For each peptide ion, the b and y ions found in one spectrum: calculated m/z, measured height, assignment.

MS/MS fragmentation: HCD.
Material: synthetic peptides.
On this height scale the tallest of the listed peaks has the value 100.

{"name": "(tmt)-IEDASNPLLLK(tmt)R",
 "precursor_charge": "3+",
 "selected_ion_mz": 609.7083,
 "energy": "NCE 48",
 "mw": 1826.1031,
 "mass": [175.1190, 266.6920, 323.2341, 343.2543, 379.7761, 484.8445, 532.3768, 541.8660, 587.3238, 620.9006, 645.4609, 658.3609, 678.4141, 742.9354, 745.3929, 758.5450, 827.0030, 859.4359, 871.6290, 956.4886, 968.6818, 1069.5728, 1082.7247, 1169.7567, 1182.6567, 1240.7938, 1355.8208, 1484.8634],
 "ab": [57, 1, 2, 29, 4, 18, 6, 2, 100, 7, 6, 29, 2, 2, 28, 9, 2, 45, 4, 3, 14, 4, 4, 3, 2, 2, 2, 1],
 "annotation": ["y1", "y2++", "y3++", "b1", "y4++", "y6++", "y2", "y7++", "b3", "y9++", "y3", "b4", "y10++", "y11++", "b5", "y4", "b11++", "b6", "y5", "b7", "y6", "b8", "y7", "y8", "b9", "y9", "y10", "y11"]}

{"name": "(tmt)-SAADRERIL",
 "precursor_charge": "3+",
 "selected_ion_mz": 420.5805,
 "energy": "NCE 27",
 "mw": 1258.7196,
 "mass": [132.1019, 343.7190, 388.2393, 401.2325, 459.2765, 530.3297, 574.3034],
 "ab": [17, 100, 50, 33, 33, 17, 67],
 "annotation": ["y1", "y5++", "b2", "y6++", "b3", "y4", "b4"]}

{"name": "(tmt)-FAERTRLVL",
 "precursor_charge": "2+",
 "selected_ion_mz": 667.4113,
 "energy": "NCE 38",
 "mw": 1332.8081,
 "mass": [231.1703, 344.2544, 377.2386, 379.2558, 448.2757, 495.7878, 500.3555, 552.3298, 577.3184, 601.4032, 601.8640, 733.4194, 757.5043, 990.5682],
 "ab": [45, 36, 45, 18, 18, 100, 18, 36, 64, 36, 100, 18, 27, 9],
 "annotation": ["y2", "y3", "b1", "y6++", "b2", "b6++", "y4", "b7++", "b3", "y5", "b8++", "b4", "y6", "b6"]}

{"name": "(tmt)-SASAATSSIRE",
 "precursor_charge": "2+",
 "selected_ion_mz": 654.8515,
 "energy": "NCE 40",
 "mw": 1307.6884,
 "mass": [317.2022, 388.2393, 475.2714, 546.3085, 581.3249, 617.3456, 718.3933, 805.4253, 834.4316, 892.4573, 921.4636, 992.5007],
 "ab": [46, 56, 41, 74, 34, 100, 47, 31, 27, 48, 25, 35],
 "annotation": ["b1", "b2", "b3", "b4", "b10++", "b5", "b6", "b7", "y8", "b8", "y9", "y10"]}

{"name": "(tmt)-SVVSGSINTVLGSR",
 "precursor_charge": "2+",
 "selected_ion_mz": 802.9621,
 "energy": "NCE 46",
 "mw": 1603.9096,
 "mass": [175.1190, 262.1510, 317.2022, 319.1725, 373.7114, 416.2707, 432.2565, 515.3391, 531.3250, 602.3711, 632.3726, 659.3926, 746.4246, 859.5087, 946.5316, 973.5516, 1003.5531, 1074.5992, 1090.5851, 1189.6536, 1288.7219],
 "ab": [49, 6, 100, 11, 2, 60, 14, 34, 8, 16, 6, 26, 63, 17, 2, 13, 5, 3, 9, 7, 2],
 "annotation": ["y1", "y2", "b1", "y3", "y7++", "b2", "y4", "b3", "y5", "b4", "y6", "b5", "b6", "b7", "y9", "b8", "y10", "b9", "y11", "y12", "y13"]}

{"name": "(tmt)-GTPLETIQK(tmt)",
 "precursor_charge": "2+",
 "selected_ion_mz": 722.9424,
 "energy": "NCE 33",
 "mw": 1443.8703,
 "mass": [287.1917, 376.2757, 388.2393, 504.3343, 529.3264, 579.8502, 598.3762, 617.4184, 718.4661, 727.4188, 828.4664, 847.5087, 941.5505, 960.5927, 1057.6455, 1069.6091, 1158.6931],
 "ab": [22, 39, 100, 42, 6, 3, 13, 19, 38, 30, 19, 15, 17, 5, 61, 13, 5],
 "annotation": ["b1", "y1", "b2", "y2", "y7++", "y8++", "b4", "y3", "y4", "b5", "b6", "y5", "b7", "y6", "y7", "b8", "y8"]}

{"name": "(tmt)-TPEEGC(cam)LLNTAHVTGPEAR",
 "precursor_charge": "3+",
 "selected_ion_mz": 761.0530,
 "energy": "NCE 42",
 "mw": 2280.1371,
 "mass": [175.1190, 246.1561, 331.2179, 433.7276, 472.2514, 529.2729, 557.3132, 630.3206, 686.3558, 729.3890, 743.3773, 866.4479, 903.4080, 937.4850, 1016.4920, 1038.5327, 1129.5760, 1152.5756, 1265.6597],
 "ab": [90, 71, 67, 10, 13, 34, 58, 100, 48, 74, 53, 44, 82, 19, 32, 11, 14, 21, 11],
 "annotation": ["y1", "y2", "b1", "y8++", "y4", "y5", "b3", "y6", "b4", "y7", "b5", "y8", "b6", "y9", "b7", "y10", "b8", "y11", "y12"]}

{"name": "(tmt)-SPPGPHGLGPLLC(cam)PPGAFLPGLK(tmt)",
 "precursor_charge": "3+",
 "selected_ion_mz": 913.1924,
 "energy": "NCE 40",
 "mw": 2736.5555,
 "mass": [317.2022, 322.2206, 376.2757, 401.7241, 430.2348, 486.7769, 489.3598, 515.2876, 546.3813, 563.8140, 568.3292, 613.3790, 620.3560, 643.4340, 665.3820, 676.8980, 756.5181, 756.9133, 802.4409, 859.4623, 903.5865, 972.5464, 1029.5679, 1031.6451, 1128.6979, 1225.7506, 1239.7047, 1352.7888, 1385.7812, 1512.8195],
 "ab": [11, 3, 33, 28, 56, 19, 8, 45, 8, 8, 22, 11, 16, 100, 3, 5, 14, 2, 10, 9, 6, 9, 8, 5, 10, 12, 3, 3, 2, 2],
 "annotation": ["b1", "y4++", "y1", "b6++", "b7++", "b8++", "y2", "b9++", "y3", "b10++", "b4", "y10++", "b11++", "y4", "b5", "b12++", "y5", "b13++", "b6", "b7", "y6", "b8", "b9", "y8", "y9", "y10", "b11", "b12", "y11", "b13"]}

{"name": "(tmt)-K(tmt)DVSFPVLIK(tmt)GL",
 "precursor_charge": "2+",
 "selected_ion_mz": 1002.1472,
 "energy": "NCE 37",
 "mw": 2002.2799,
 "mass": [546.3813, 566.8420, 587.4281, 616.3762, 659.4653, 672.9182, 702.4550, 729.4603, 772.5494, 801.5234, 888.5555, 908.0892, 936.5999, 968.6706, 1035.6239, 1115.7390, 1132.6766, 1202.7710, 1231.7451, 1301.8395, 1344.8291, 1416.8663, 1457.9132],
 "ab": [86, 19, 36, 45, 40, 31, 100, 6, 27, 27, 42, 50, 16, 58, 57, 10, 6, 14, 34, 20, 34, 7, 14],
 "annotation": ["y3", "b6++", "b1", "b7++", "y4", "b8++", "b2", "b9++", "y5", "b3", "b4", "b10++", "b11++", "y7", "b5", "y8", "b6", "y9", "b7", "y10", "b8", "y11", "b9"]}

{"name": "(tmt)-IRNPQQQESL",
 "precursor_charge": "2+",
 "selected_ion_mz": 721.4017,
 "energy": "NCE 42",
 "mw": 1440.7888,
 "mass": [132.1019, 219.1339, 343.2543, 348.1765, 419.7585, 483.7878, 499.3554, 547.8170, 612.3383, 655.8544, 710.4510, 829.4050, 838.5096, 966.5682, 1094.6268, 1099.5491, 1223.6694],
 "ab": [34, 47, 32, 2, 64, 97, 39, 100, 66, 14, 15, 7, 41, 31, 8, 8, 5],
 "annotation": ["y1", "y2", "b1", "y3", "b5++", "b6++", "b2", "b7++", "b8++", "b9++", "b4", "y7", "b5", "b6", "b7", "y9", "b8"]}

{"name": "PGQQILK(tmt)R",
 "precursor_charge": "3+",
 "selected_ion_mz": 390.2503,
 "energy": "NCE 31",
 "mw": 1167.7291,
 "mass": [155.0815, 175.1190, 266.6920, 283.1401, 323.2341, 379.7761, 411.1987, 443.8054, 507.8347, 536.3455],
 "ab": [4, 7, 1, 2, 3, 4, 2, 9, 15, 100],
 "annotation": ["b2", "y1", "y2++", "b3", "y3++", "y4++", "b4", "y5++", "y6++", "y7++"]}

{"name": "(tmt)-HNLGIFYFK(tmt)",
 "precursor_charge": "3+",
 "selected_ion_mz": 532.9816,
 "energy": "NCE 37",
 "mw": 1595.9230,
 "mass": [241.1397, 262.1757, 297.6817, 326.1924, 343.7074, 367.2291, 376.2757, 382.7345, 456.2687, 481.2720, 523.3442, 594.3561, 651.3776, 686.4075, 764.4617, 833.4759, 911.5300, 946.5599, 1003.5814],
 "ab": [22, 2, 18, 70, 1, 18, 53, 9, 1, 28, 100, 15, 99, 56, 41, 31, 11, 2, 3],
 "annotation": ["b2++", "y2++", "b3++", "b4++", "y3++", "b1", "y1", "b5++", "b6++", "b2", "y2", "b3", "b4", "y3", "b5", "y4", "b6", "y5", "y6"]}

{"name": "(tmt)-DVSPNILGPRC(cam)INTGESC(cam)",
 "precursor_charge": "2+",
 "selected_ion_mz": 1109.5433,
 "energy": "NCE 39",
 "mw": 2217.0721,
 "mass": [179.0485, 266.0805, 345.1971, 444.2656, 531.2976, 628.3503, 639.8720, 742.3933, 833.4508, 855.4774, 968.5614, 977.0067, 1025.5829, 1193.5038, 1250.5253, 1363.6093, 1476.6934, 1687.7891, 1774.8210, 1873.8895],
 "ab": [12, 10, 100, 28, 31, 2, 3, 24, 1, 13, 8, 2, 4, 2, 5, 3, 1, 5, 2, 2],
 "annotation": ["y1", "y2", "b1", "b2", "b3", "b4", "b10++", "b5", "b13++", "b6", "b7", "b16++", "b8", "y10", "y11", "y12", "y13", "y15", "y16", "y17"]}